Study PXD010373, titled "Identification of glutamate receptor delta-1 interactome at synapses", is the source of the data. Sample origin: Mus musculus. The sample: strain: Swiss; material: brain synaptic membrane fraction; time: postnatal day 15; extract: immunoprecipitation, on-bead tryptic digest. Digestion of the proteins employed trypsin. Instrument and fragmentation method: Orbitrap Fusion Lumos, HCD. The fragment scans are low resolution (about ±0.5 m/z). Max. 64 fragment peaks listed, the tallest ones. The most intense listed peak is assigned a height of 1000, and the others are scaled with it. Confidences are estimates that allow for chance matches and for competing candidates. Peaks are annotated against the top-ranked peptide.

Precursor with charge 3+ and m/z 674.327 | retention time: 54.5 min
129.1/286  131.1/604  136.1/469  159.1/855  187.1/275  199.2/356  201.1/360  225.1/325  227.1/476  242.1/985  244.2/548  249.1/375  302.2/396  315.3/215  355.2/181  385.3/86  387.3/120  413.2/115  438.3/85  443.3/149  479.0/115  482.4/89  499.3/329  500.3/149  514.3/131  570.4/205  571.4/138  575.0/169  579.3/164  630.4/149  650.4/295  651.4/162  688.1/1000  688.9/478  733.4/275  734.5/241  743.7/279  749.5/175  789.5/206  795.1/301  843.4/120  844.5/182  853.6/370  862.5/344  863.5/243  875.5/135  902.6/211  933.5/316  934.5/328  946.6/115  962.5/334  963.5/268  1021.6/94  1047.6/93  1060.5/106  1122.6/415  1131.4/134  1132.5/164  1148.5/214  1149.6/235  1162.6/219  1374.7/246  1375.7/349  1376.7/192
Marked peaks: 244.2 = y2; 315.3 = y3; 443.3 = y4; 514.3 = y5; 875.5 = y8; 438.3 = y8^2+; 962.5 = y9; 1148.5 = y10; 575.0 = y10^2+; 1374.7 = y12; 688.1 = y12^2+; 242.1 = b2; 355.2 = b3; 853.6 = b14^2+; 129.1 = y1-18; 225.1 = b2-17; 630.4 = b5-17 or y11-18^2+; 136.1 = imm Y; 159.1 = imm W
Proposed sequence: LQLYEPEWSDDMAKAPK
Estimated confidence: confident
Mods: none | Calculated mass: 2019.9612 Da | Matched intensity: 39% | Source protein: Neuron navigator 1 (Nav1, Q8CH77) | Location: 107-123 | Observed mass: 2019.959 Da | Residues whose order the peaks leave open: L1-Q2, Y4-E5, P6-E7, D10-M12, P16-K17